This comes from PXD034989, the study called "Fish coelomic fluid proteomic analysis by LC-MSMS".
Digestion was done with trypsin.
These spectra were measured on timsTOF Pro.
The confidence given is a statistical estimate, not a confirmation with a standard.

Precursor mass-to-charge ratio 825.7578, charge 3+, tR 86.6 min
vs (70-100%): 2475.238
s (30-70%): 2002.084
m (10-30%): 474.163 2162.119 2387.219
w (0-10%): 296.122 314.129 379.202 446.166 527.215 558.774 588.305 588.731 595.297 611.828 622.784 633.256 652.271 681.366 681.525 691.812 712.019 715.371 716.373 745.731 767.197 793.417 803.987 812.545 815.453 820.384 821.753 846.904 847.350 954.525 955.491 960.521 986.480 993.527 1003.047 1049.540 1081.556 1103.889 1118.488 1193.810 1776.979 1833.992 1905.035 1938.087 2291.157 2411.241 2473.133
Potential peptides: {"SPEC[Carbamidomethyl]PAGFIRPPLIM[Oxidation]LSVDGFR": 0.90}
Mods: carbamidomethylation on C4 and oxidation on M15 | Calculated mass: 2474.2450 Da | Precursor mass error: +2.6 ppm | Matched intensity: 73% | Bond coverage: 9 of 21 | Protein: Ectonucleotide pyrophosphatase/phosphodiesterase 2 (LOC116055694, A0A8C9XMB3) | Order taken from the database: S1-P2, I9-M15, L16-D19, G20-R22
Fragment annotation:
296.122: b3-H2O
314.129: b3
379.202: y3
446.166: a4
474.163: b4
793.417: y7
815.453: y14²⁺
1081.556: y19²⁺
1776.979: y15
1833.992: y16
1905.035: y17
1938.087: y18-CH4SO
2002.084: y18
2162.119: y19
2291.157: y20
2475.238: parent